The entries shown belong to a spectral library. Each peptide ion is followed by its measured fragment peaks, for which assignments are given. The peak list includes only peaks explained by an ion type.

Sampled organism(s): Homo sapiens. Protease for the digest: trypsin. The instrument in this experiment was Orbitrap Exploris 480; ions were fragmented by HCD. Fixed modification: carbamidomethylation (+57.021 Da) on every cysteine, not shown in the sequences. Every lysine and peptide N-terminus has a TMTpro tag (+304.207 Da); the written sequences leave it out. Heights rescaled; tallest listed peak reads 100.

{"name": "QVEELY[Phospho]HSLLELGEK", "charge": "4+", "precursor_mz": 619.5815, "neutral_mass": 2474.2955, "peakList": {"102.0547": [63, "immonium E"], "110.0710": [31, "immonium H"], "159.0762": [18, "GE-CO internal"], "171.1126": [7, "LG internal"], "187.0711": [17, "GE internal"], "216.0421": [7, "immonium Y(ph)"], "243.1340": [7, "EL internal"], "281.6796": [21, "y2-H2O(2+)"], "305.2146": [13, "cleaved tag"], "433.2725": [27, "b1"], "451.3192": [100, "y1"], "532.3409": [18, "b2"], "562.3510": [7, "y2-H2O"], "580.3618": [31, "y2"], "637.3828": [90, "y3"], "642.3027": [36, "b7(2+)"], "661.3831": [14, "b3"], "676.8135": [67, "b8-H2O(2+)"], "685.8187": [79, "b8(2+)"], "733.3551": [73, "b9-H2O(2+)"], "742.3606": [41, "b9(2+)"], "750.4674": [10, "y4"], "790.4247": [18, "b4"], "798.9022": [44, "b10(2+)"], "854.4177": [8, "b11-H2O(2+)"], "863.4235": [52, "b11(2+)"], "903.5092": [19, "b5"], "1146.5392": [33, "b6"]}}
Match probability: 0.99

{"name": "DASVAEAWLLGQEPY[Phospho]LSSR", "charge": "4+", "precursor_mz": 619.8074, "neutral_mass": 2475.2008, "peakList": {"101.0706": [10, "immonium Q"], "102.0546": [34, "immonium E"], "159.0913": [88, "immonium W"], "175.1185": [7, "y1"], "186.0869": [14, "GQ internal"], "201.0867": [25, "AE internal"], "258.1238": [16, "AW internal"], "272.1756": [19, "WL-CO internal"], "299.1711": [8, "LGQ internal"], "300.1704": [14, "WL internal"], "341.0893": [10, "PY[Phospho] internal"], "349.1826": [15, "y3"], "371.2073": [7, "AWL internal"], "387.1659": [7, "EAW internal"], "401.6778": [76, "y6(2+)"], "420.2404": [9, "b1"], "462.2662": [15, "y4"], "491.2773": [14, "b2"], "560.2984": [34, "b3-H2O"], "578.3088": [64, "b3"], "649.3821": [9, "a4"], "659.3666": [8, "b4-H2O"], "677.3773": [57, "b4"], "705.2953": [14, "y5"], "748.4143": [36, "b5"], "802.3470": [100, "y6"], "877.4564": [19, "b6"], "913.3789": [28, "y7-H2O"], "931.3893": [8, "y7"], "948.4935": [45, "b7"], "1042.4200": [7, "y8-NH3"], "1116.4694": [38, "y9"], "1229.5532": [20, "y10"]}}
Match probability: 0.99

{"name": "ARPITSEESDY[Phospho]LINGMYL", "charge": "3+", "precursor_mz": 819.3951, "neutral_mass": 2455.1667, "peakList": {"104.0526": [10, "immonium M"], "136.0753": [59, "immonium Y"], "172.0713": [7, "NG internal"], "216.0418": [18, "immonium Y(ph)"], "295.1649": [16, "y2"], "303.1118": [6, "NGM internal"], "530.3094": [5, "b7(2+)"], "594.8290": [4, "b8(2+)"], "638.3467": [4, "b9(2+)"], "686.8552": [7, "b10-H2O(2+)"], "695.8591": [75, "b10(2+)"], "808.3686": [7, "b11-H2O(2+)"], "817.3732": [100, "b11(2+)"], "873.9149": [53, "b12(2+)"], "930.4578": [8, "b13(2+)"], "987.4777": [7, "b14(2+)"], "1015.9900": [7, "b15(2+)"], "1188.6553": [4, "b8"], "1390.7124": [6, "b10"]}}
Match probability: 0.99